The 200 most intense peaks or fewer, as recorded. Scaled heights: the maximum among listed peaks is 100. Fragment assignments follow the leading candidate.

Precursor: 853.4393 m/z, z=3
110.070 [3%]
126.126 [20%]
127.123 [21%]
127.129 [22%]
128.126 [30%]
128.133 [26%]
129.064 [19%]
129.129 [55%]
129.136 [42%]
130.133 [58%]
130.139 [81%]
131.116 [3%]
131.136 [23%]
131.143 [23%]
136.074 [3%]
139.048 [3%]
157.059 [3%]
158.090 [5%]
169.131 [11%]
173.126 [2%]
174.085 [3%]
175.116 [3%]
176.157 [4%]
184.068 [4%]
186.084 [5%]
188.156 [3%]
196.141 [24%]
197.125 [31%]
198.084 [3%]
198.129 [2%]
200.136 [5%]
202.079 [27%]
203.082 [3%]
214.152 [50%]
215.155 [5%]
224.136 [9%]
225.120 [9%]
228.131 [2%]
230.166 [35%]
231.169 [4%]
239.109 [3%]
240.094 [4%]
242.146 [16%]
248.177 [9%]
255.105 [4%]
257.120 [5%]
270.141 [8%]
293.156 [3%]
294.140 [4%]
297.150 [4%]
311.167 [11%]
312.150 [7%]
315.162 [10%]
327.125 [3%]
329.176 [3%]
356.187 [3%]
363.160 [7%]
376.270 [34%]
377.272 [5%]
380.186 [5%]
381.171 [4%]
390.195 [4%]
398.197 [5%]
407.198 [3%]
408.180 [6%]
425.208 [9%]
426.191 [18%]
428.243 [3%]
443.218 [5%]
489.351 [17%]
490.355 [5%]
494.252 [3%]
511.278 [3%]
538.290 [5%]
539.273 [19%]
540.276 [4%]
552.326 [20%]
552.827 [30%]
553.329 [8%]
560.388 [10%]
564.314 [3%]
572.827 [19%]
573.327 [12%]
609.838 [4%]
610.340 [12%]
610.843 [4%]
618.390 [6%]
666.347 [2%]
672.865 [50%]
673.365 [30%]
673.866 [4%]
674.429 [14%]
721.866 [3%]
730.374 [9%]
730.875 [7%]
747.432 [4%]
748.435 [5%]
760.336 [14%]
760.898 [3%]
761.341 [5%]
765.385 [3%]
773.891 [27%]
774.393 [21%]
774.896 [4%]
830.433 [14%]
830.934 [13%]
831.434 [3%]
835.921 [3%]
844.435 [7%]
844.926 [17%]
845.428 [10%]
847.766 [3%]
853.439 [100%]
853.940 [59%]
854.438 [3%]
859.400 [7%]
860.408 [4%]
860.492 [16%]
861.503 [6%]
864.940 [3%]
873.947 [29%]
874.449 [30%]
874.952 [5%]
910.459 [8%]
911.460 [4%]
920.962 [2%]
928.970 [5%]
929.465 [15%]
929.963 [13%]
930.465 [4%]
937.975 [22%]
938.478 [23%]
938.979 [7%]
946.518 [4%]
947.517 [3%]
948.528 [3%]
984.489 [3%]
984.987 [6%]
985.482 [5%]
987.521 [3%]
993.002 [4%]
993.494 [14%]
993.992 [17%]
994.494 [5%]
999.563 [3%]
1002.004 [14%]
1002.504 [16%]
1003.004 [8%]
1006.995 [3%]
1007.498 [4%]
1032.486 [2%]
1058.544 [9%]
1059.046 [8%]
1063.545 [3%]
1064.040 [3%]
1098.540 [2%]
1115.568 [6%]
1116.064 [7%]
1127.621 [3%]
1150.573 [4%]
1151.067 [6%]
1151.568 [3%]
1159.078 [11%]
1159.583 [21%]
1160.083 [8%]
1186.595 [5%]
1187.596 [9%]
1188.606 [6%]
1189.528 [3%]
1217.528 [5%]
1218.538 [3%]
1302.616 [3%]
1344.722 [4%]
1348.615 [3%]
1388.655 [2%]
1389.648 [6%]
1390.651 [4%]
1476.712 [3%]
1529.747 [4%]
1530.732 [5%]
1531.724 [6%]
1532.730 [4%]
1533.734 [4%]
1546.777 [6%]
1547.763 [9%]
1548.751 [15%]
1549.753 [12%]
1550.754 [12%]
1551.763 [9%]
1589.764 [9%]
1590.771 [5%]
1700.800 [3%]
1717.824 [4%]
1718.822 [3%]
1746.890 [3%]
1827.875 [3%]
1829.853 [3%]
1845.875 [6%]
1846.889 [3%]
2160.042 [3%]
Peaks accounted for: 376.270 (y1), 489.351 (y2), 560.388 (y3), 674.429 (y4), 860.492 (y6), 572.827 (y8²⁺), 1344.722 (y10), 672.865 (y10²⁺), 730.374 (y11²⁺), 1546.777 (y12), 773.891 (y12²⁺), 830.433 (y13²⁺), 1746.890 (y14), 873.947 (y14²⁺), 937.975 (y15²⁺), 1002.004 (y16²⁺), 1058.544 (y17²⁺), 1115.568 (y18²⁺), 1159.078 (y19²⁺), 242.146 (b2), 329.176 (b3), 443.218 (b4), 999.563 (y7-NH3), 1127.621 (y8-NH3), 564.314 (y8-NH3²⁺), 721.866 (y11-NH3²⁺), 1529.747 (y12-NH3), 765.385 (y12-NH3²⁺), 864.940 (y14-H2O²⁺), 928.970 (y15-H2O²⁺), 929.465 (y15-NH3²⁺), 993.002 (y16-H2O²⁺), 993.494 (y16-NH3²⁺), 1150.573 (y19-NH3²⁺), 224.136 (b2-H2O), 225.120 (b2-NH3), 311.167 (b3-H2O), 312.150 (b3-NH3), 425.208 (b4-H2O), 426.191 (b4-NH3), 538.290 (b5-H2O), 539.273 (b5-NH3), 666.347 (b6-H2O), 214.152 (a2), 847.766 (prec-NH3³⁺), 853.439 (prec³⁺), 158.090 (int. NA-CO), 174.085 (int. SN-CO), 184.068 (int. SN-H2O), 186.084 (int. NA), 200.136 (int. NL-CO), 202.079 (int. SN), 228.131 (int. NL), 257.120 (int. QQ), 297.150 (int. ISN-H2O), 315.162 (int. ISN), 356.187 (int. NLQ), 428.243 (int. ISNL), 230.166 (tag ion), 126.126 (reporter ion), 127.123 (reporter ion), 127.129 (reporter ion), 128.126 (reporter ion), 128.133 (reporter ion), 129.129 (reporter ion), 129.136 (reporter ion), 130.133 (reporter ion), 130.139 (reporter ion), 131.136 (reporter ion), 131.143 (reporter ion), 203.082 (int. SN+i), 215.155 (a2+i), 231.169 (tag ion+i), 377.272 (y1+i), 490.355 (y2+i), 540.276 (b5-NH3+i), 573.327 (y8²⁺+i), 673.365 (y10²⁺+i), 673.866 (y10²⁺+2i), 730.875 (y11²⁺+i), 774.393 (y12²⁺+i), 774.896 (y12²⁺+2i), 830.934 (y13²⁺+i), 831.434 (y13²⁺+2i), 861.503 (y6+i), 874.449 (y14²⁺+i), 874.952 (y14²⁺+2i), 929.963 (y15-NH3²⁺+i), 930.465 (y15-NH3²⁺+2i), 938.478 (y15²⁺+i), 938.979 (y15²⁺+2i), 993.992 (y16-NH3²⁺+i), 994.494 (y16-NH3²⁺+2i), 1002.504 (y16²⁺+i), 1003.004 (y16²⁺+2i), 1059.046 (y17²⁺+i), 1116.064 (y18²⁺+i), 1151.067 (y19-NH3²⁺+i), 1151.568 (y19-NH3²⁺+2i), 1159.583 (y19²⁺+i), 1160.083 (y19²⁺+2i)
Assignment: QISNLQQSISDAEQRGENALK[TMT6plex] (confidence 99%)
Monoisotopic mass: 2557.3299 Da | Share of listed intensity explained: 69% | Backbone bonds with an ion: 16 of 20 | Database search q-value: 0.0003 | Order taken from the database: Q1-I2, A12-E13, Q14-R15, G16-E17

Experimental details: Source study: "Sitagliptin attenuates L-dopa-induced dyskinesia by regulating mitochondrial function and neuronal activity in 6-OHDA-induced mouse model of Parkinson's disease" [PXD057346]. Organism: Mus musculus. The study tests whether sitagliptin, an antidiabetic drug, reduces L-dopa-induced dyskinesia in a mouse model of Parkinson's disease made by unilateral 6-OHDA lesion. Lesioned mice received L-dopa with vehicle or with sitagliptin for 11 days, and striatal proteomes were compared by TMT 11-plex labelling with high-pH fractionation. Sample conditions: run type: fraction series; material: striatum; mixed conditions: vehicle + L-dopa and sitagliptin + L-dopa; fraction: fraction 07. Digestion of the proteins employed trypsin. Fragment spectra were generated by HCD and measured on Orbitrap Exploris 240.